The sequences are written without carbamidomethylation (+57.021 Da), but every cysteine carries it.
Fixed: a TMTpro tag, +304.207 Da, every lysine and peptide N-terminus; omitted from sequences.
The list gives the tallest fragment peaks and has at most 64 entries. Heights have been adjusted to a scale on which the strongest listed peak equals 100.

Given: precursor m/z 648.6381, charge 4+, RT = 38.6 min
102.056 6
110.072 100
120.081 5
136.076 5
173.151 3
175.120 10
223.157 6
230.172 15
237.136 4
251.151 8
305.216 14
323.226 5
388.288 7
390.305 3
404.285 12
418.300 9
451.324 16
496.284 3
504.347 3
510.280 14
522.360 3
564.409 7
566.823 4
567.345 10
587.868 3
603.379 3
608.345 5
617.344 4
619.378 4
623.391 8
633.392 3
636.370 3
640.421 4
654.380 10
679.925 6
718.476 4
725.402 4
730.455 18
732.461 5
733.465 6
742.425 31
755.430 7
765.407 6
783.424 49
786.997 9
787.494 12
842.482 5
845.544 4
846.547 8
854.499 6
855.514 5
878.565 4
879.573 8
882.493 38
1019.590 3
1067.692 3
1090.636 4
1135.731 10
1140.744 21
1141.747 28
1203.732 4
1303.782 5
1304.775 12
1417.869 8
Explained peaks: {"175.120": "y1", "742.425": "y7", "587.868": "y8 2+", "623.391": "y9 2+", "679.925": "y10 2+", "730.455": "y11 2+", "786.997": "y12 2+", "404.285": "b1", "567.345": "b2", "654.380": "b3", "783.424": "b4", "882.493": "b5", "510.280": "b6 2+", "566.823": "b7 2+", "617.344": "b8 2+", "725.402": "y7-NH3", "636.370": "b3-H2O", "765.407": "b4-H2O", "608.345": "b8-H2O 2+", "755.430": "a4", "854.499": "a5", "223.157": "internal-HL-CO", "237.136": "internal-VH", "251.151": "internal-HL", "504.347": "internal-AK", "102.056": "imm(E)", "110.072": "imm(H)", "136.076": "imm(Y)", "305.216": "cleaved tag", "787.494": "y12 2+ 13C"}
Ranked matches:
#1 VYSEVHLTLAKPASVVNR (prob. 99%)
PTMs: only the fixed ones
Chemical formula: C105[13C]14H197N27[15N]4O32
Monoisotopic mass: 2590.5092 Da
Precursor mass error: +5.4 ppm
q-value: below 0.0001
Organism: Mus musculus
Observed mass: 2590.523 Da
Order not fixed by the main ion series: P12-N17

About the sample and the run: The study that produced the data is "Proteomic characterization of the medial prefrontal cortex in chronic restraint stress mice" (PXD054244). Material from Mus musculus was analysed. Sample details: material: medial prefrontal cortex. Digestion enzyme: trypsin. For these measurements the instrument was Orbitrap Fusion Lumos.